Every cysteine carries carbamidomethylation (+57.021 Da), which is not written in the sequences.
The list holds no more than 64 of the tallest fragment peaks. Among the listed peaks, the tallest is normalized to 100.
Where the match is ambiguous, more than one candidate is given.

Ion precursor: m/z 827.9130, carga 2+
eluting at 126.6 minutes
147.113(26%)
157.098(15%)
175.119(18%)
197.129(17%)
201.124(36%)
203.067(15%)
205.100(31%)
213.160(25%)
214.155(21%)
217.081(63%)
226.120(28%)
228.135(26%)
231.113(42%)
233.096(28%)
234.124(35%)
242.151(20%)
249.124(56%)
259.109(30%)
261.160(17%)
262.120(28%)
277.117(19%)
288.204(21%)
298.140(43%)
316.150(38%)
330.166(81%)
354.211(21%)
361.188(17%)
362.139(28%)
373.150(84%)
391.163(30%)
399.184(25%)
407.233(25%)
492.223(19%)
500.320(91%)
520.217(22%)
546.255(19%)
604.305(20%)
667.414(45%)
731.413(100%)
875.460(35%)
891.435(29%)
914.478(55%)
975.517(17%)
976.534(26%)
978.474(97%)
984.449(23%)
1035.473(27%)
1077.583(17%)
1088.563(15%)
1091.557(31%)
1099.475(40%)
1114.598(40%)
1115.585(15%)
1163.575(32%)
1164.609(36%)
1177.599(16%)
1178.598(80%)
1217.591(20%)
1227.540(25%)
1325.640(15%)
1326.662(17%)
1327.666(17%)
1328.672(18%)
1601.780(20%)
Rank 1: TDLFSISCPGGIM(ox)LK
Assignment confidence: very strong
Modifications: oxidation on M13
Molecular formula: C72H119N17O23S2
Theoretical neutral mass: 1653.8106 Da
Precursor mass error: +0.5 ppm
Share of listed intensity explained: 34%
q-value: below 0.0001
From protein: Apolipoprotein M (Apom, P14630)
Residues: 123-137
Organism: Rattus norvegicus
Stretches of unproven order: T1-D2, P9-I12, M13-L14
Annotated peaks: {"y1": 147.113, "b2": 217.081, "int(GGI)": 228.135, "b3": 330.166, "y3": 407.233, "b5-H2O": 546.255, "y7-CH4SO": 667.414, "y7": 731.413, "y8": 891.435, "y9-CH4SO": 914.478, "y9": 978.474, "y10": 1091.557, "y11-CH4SO": 1114.598, "y11": 1178.598}

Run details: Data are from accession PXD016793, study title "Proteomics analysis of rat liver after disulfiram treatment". The sample comes from Rattus norvegicus. The sample: strain: Sprague-Dawley; material: liver; treatment: none (standard diet alone); dose: 0 mg/kg body weight; medium: standard diet; time: 12 weeks. Protease for the digest: trypsin. Instrument: Q Exactive (fragmentation by HCD).